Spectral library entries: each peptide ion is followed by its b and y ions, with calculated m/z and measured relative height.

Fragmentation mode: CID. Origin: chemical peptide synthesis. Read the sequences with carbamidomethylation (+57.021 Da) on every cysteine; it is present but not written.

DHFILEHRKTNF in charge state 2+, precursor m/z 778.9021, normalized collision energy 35
253.093 [8] (b2)
400.162 [25] (b3)
509.272 [5] (y4)
513.246 [13] (b4)
522.783 [2] (y8^2)
524.770 [1] (b8^2)
579.325 [3] (y9^2)
588.817 [6] (b9^2)
626.330 [8] (b5)
639.341 [9] (b10^2)
652.859 [15] (y10^2)
665.373 [12] (y5)
696.363 [37] (b11^2)
721.389 [100] (y11^2)
755.372 [17] (b6)
802.432 [27] (y6)
892.431 [5] (b7)
931.474 [20] (y7)
1044.558 [27] (y8)
1048.532 [4] (b8)
1157.643 [19] (y9)
1176.627 [4] (b9)
1304.711 [9] (y10)
1391.718 [11] (b11)

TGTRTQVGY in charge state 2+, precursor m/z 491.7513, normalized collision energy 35
159.076 [2] (b2)
182.081 [27] (y1)
239.103 [52] (y2)
338.171 [18] (y3)
372.704 [10] (b7^2)
401.214 [23] (b8^2)
412.717 [2] (y7^2)
416.225 [8] (b4)
441.227 [3] (y8^2)
466.230 [2] (y4)
517.273 [3] (b5)
567.277 [4] (y5)
645.331 [42] (b6)
723.378 [5] (y6)
744.400 [100] (b7)
801.421 [39] (b8)
824.426 [9] (y7)
881.448 [1] (y8)

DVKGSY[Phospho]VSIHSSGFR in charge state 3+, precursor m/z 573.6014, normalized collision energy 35
175.119 [1] (y1)
215.103 [1] (b2)
244.129 [2] (b5^2)
343.198 [2] (b3)
345.670 [14] (y6^2)
365.644 [3] (b6^2)
379.209 [2] (y3)
400.219 [1] (b4)
402.212 [1] (y7^2)
415.178 [2] (b7^2)
445.728 [6] (y8^2)
458.694 [3] (b8^2)
466.241 [6] (y4)
487.251 [3] (b5)
495.262 [27] (y9^2)
515.236 [3] (b9^2)
553.273 [22] (y5)
583.766 [3] (b10^2)
616.777 [5] (y10^2)
627.282 [4] (b11^2)
660.293 [7] (y11^2)
670.798 [2] (b12^2)
688.803 [100] (y12^2)
690.332 [14] (y6)
730.281 [3] (b6)
752.851 [17] (y13^2)
772.843 [2] (b14^2)
803.416 [2] (y7)
829.349 [3] (b7)
890.448 [3] (y8)
916.381 [2] (b8)
1029.465 [4] (b9)

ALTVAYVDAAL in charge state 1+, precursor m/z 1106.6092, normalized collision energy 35
488.271 [4] (y5)
619.345 [5] (b6)
651.335 [4] (y6)
718.413 [9] (b7)
722.372 [2] (y7)
833.440 [11] (b8)
904.477 [32] (b9)
975.515 [100] (b10)

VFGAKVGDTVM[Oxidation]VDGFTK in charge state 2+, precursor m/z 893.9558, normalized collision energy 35
304.166 [8] (b3)
375.203 [11] (b4)
452.250 [47] (y4)
503.298 [16] (b5)
567.277 [16] (y5)
602.366 [45] (b6)
659.388 [11] (b7)
666.346 [11] (y6)
668.334 [3] (b13^2)
706.858 [21] (y13^2)
742.377 [13] (y14^2)
770.887 [39] (y15^2)
774.414 [45] (b8)
813.381 [16] (y7)
820.903 [11] (b16^2)
844.422 [21] (y16^2)
875.462 [24] (b9)
912.450 [11] (y8)
974.531 [13] (b10)
1013.497 [53] (y9)
1121.566 [32] (b11)
1128.524 [13] (y10)
1185.546 [100] (y11)
1220.634 [26] (b12)
1284.614 [58] (y12)
1335.661 [53] (b13)
1412.709 [11] (y13)
1539.751 [8] (b15)
1540.768 [8] (y15)

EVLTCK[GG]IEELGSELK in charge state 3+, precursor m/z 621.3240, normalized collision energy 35
229.118 [5] (b2)
260.197 [4] (y2)
323.692 [10] (y6^2)
342.202 [3] (b3)
388.213 [2] (y7^2)
389.239 [4] (y3)
423.213 [1] (b6^2)
443.250 [3] (b4)
452.735 [4] (y8^2)
476.271 [15] (y4)
479.755 [2] (b7^2)
509.277 [5] (y9^2)
533.293 [100] (y5)
544.276 [6] (b8^2)
603.281 [11] (b5)
608.798 [80] (b9^2)
630.346 [10] (y10^2)
646.377 [20] (y6)
665.340 [25] (b10^2)
693.850 [2] (b11^2)
710.361 [16] (y11^2)
737.366 [4] (b12^2)
760.885 [18] (y12^2)
775.420 [22] (y7)
801.888 [5] (b13^2)
817.427 [67] (y13^2)
858.430 [3] (b14^2)
866.961 [1] (y14^2)
904.462 [19] (y8)
958.503 [2] (b7)
1017.546 [1] (y9)

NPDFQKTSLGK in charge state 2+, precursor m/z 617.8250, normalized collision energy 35
204.134 [29] (y2)
212.103 [1] (b2)
253.153 [3] (y5^2)
317.218 [23] (y3)
327.130 [1] (b3)
381.229 [3] (y7^2)
404.250 [41] (y4)
416.203 [1] (b7^2)
454.764 [12] (y8^2)
459.719 [10] (b8^2)
474.198 [4] (b4)
505.298 [100] (y5)
512.277 [88] (y9^2)
516.261 [3] (b9^2)
544.772 [10] (b10^2)
560.803 [93] (y10^2)
602.257 [10] (b5)
633.393 [3] (y6)
730.352 [64] (b6)
831.400 [23] (b7)
908.520 [2] (y8)
918.432 [18] (b8)
1023.547 [29] (y9)
1031.516 [53] (b9)
1088.537 [29] (b10)
1120.600 [3] (y10)

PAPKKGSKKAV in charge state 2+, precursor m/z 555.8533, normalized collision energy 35
461.795 [40] (b9^2)
471.808 [100] (y9^2)
497.314 [40] (b10^2)
507.327 [20] (y10^2)
942.609 [20] (y9)

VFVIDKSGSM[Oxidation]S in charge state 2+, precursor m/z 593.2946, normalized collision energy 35
247.144 [56] (b2)
253.085 [3] (y2)
340.117 [3] (y3)
346.213 [44] (b3)
397.139 [4] (y4)
459.297 [19] (b4)
470.226 [19] (y9^2)
484.171 [13] (y5)
540.773 [28] (b10^2)
543.760 [9] (y10^2)
574.324 [11] (b5)
612.266 [15] (y6)
702.419 [8] (b6)
727.293 [71] (y7)
789.451 [7] (b7)
840.377 [100] (y8)
846.472 [6] (b8)
933.504 [7] (b9)
939.445 [97] (y9)
1086.514 [2] (y10)

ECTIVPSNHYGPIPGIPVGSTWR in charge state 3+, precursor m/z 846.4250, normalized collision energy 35
401.714 [2] (y7^2)
458.256 [3] (y8^2)
486.767 [3] (y9^2)
504.212 [2] (b4)
535.293 [6] (y10^2)
603.281 [5] (b5)
606.299 [2] (y5)
734.848 [7] (b13^2)
750.404 [1] (y14^2)
783.375 [1] (b14^2)
802.421 [22] (y7)
811.885 [2] (b15^2)
818.933 [3] (y15^2)
868.427 [7] (b16^2)
919.471 [2] (y17^2)
966.488 [1] (b18^2)
967.997 [100] (y18^2)
972.526 [1] (y9)
1017.531 [24] (y19^2)
1069.579 [13] (y10)
1074.073 [7] (y20^2)
1124.597 [11] (y21^2)
1468.689 [2] (b13)